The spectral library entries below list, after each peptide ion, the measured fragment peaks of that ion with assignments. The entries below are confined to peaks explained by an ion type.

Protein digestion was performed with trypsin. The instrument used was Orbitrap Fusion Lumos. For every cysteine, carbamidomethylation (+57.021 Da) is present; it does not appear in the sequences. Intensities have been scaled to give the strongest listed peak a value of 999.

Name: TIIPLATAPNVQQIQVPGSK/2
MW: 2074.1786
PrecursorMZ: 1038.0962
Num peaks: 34
183.149 220 internal-IP-CO
187.144 372 a2
211.144 257 internal-IP
212.103 58 internal-PN
215.139 425 b2
234.144 42 y2
242.113 45 internal-PGS
282.181 312 internal-PLA
291.166 46 y3
311.172 70 internal-PNV
328.222 40 b3
370.208 115 y4-H2O
383.229 147 internal-PLAT
388.218 999 y4
425.274 45 b4
439.228 137 internal-PNVQ
454.264 143 internal-PLATA
469.276 38 y5-H2O
487.288 128 y5
498.267 34 internal-QQIQ
567.285 138 internal-PNVQQ
597.337 60 y6-H2O
598.321 43 y6-NH3
615.344 86 y6
647.855 49 y12^2
680.370 152 internal-PNVQQI
728.430 90 y7
856.485 70 y8
984.551 98 y9
1294.707 547 y12
1365.751 123 y13
1466.788 123 y14
1537.840 44 y15
1747.957 70 y17
Confidence in the match: almost certain, 99%